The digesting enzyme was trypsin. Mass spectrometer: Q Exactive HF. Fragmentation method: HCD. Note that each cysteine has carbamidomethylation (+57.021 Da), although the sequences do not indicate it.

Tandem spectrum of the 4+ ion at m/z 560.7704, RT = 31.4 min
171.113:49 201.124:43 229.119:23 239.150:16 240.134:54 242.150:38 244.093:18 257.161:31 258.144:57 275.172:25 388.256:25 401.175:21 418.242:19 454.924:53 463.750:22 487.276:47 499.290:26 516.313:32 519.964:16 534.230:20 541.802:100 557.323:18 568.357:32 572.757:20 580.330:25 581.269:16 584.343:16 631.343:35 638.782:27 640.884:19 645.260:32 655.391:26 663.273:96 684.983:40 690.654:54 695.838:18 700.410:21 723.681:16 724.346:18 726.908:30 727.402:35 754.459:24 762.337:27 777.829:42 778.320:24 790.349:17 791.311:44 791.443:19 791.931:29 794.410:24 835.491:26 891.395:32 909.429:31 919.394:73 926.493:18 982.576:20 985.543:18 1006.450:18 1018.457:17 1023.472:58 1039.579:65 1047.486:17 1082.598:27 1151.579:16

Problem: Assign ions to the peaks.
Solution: 171.113 b2, 257.161 y2-H2O, 258.144 y2-NH3, 275.172 y2, 388.256 y3, 401.175 int(EDR), 499.290 y4-NH3, 516.313 y4, 534.230 int(DRFD), 631.343 y5, 690.654 y16(3+), 695.838 y11-NH3(2+), 723.681 y17(3+), 794.410 y6, 909.429 y7, 1006.450 y8-NH3, 1023.472 y8, 1047.486 b17(2+), 1151.579 y9

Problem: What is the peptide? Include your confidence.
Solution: AVEDRFDQQKNDYDQLQK
Estimated confidence: 0.99

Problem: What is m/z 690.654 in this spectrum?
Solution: Assignment for m/z 690.654: y16(3+), i.e. the last 16 residues (EDRFDQQKNDYDQLQK), charge 3+.

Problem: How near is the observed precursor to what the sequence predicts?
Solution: Theoretical m/z 560.7699; mass error +0.9 ppm.

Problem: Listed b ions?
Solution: b2 and b17.